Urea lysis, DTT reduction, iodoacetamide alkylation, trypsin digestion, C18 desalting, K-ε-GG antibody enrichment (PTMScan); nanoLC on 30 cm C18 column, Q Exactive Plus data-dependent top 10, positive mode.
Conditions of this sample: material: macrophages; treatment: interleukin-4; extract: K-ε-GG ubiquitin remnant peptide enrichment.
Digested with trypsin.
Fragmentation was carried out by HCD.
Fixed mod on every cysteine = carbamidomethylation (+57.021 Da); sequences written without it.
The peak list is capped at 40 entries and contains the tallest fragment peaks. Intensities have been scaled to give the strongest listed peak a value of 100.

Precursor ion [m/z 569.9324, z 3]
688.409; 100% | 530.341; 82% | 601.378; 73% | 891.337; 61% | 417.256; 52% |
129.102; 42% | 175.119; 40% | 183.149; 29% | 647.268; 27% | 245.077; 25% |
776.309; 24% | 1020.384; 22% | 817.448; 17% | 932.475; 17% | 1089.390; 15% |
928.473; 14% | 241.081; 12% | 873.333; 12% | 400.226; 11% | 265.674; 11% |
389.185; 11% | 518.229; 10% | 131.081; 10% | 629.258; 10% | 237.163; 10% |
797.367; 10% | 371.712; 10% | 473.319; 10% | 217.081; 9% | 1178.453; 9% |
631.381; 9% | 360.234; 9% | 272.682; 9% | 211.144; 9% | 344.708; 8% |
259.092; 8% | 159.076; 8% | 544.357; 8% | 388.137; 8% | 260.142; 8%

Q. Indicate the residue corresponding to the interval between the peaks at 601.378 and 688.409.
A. The spacing comes out at 87.031. That corresponds to serine (S), residue mass 87.032.

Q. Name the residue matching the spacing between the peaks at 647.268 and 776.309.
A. Gap 129.041: glutamate (E), residue mass 129.043.

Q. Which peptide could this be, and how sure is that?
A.
  KMEEEEDESALK[+114.0429]R (confidence 99%)

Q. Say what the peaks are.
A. 175.119 [y1+]; 417.256 [y2+]; 530.341 [y3+]; 265.674 [y3++]; 601.378 [y4+]; 688.409 [y5+]; 344.708 [y5++]; 817.448 [y6+]; 932.475 [y7+]; 260.142 [b2+]; 389.185 [b3+]; 518.229 [b4+]; 647.268 [b5+]; 776.309 [b6+]; 891.337 [b7+]; 1020.384 [b8+]; 1178.453 [b10+]; 400.226 [y2-NH3+]; 629.258 [b5-H2O+]; 873.333 [b7-H2O+]; 1089.390 [b9-H2O+]; 131.081 [int SA-CO]; 159.076 [int SA]; 217.081 [int ES]; 241.081 [int EE-H2O]; 245.077 [int ED]; 259.092 [int EE]; 388.137 [int EEE]